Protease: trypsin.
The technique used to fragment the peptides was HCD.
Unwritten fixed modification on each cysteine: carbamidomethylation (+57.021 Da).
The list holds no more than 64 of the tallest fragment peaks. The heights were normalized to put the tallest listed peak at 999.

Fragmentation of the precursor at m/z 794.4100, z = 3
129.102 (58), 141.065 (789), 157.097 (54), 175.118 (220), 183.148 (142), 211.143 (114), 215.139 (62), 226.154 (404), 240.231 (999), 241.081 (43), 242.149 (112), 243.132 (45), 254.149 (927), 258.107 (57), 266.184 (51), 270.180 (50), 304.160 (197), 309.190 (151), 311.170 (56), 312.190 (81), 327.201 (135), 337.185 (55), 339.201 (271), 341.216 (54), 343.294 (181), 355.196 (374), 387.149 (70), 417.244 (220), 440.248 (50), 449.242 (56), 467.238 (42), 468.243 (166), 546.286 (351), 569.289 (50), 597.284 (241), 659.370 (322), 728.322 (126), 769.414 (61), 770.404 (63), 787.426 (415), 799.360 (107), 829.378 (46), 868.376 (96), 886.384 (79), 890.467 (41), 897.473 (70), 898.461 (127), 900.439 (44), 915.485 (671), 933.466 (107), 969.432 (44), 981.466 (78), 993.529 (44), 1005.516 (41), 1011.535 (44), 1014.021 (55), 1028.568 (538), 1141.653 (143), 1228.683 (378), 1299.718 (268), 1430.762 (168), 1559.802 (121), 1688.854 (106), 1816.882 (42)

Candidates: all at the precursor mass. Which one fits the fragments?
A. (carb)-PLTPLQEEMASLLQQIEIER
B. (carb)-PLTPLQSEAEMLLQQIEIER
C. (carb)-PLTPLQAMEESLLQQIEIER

A, which is (carb)-PLTPLQEEMASLLQQIEIER.

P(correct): 90%
Matched peaks: 141.065 b1; 175.118 y1; 183.148 PL-28 internal; 211.143 PL internal; 215.139 LT internal; 226.154 a2; 242.149 LQ internal; 243.132 IE internal; 254.149 b2; 258.107 QE internal; 304.160 y2; 312.190 LTP internal; 327.201 a3; 337.185 b3-18; 339.201 PLQ internal; 355.196 b3; 387.149 QEE internal; 417.244 y3; 440.248 TPLQ internal; 449.242 y7-18(2+); 468.243 PLQE internal; 546.286 y4; 597.284 PLQEE internal; 659.370 y5; 728.322 PLQEEM internal; 769.414 y6-18; 770.404 y6-17; 787.426 y6; 897.473 y7-18; 898.461 y7-17; 900.439 y15-17(2+); 915.485 y7; 933.466 b8-18; 1005.516 y17-17(2+); 1011.535 y8-17; 1014.021 y17(2+); 1028.568 y8; 1141.653 y9; 1228.683 y10; 1299.718 y11; 1430.762 y12; 1559.802 y13; 1688.854 y14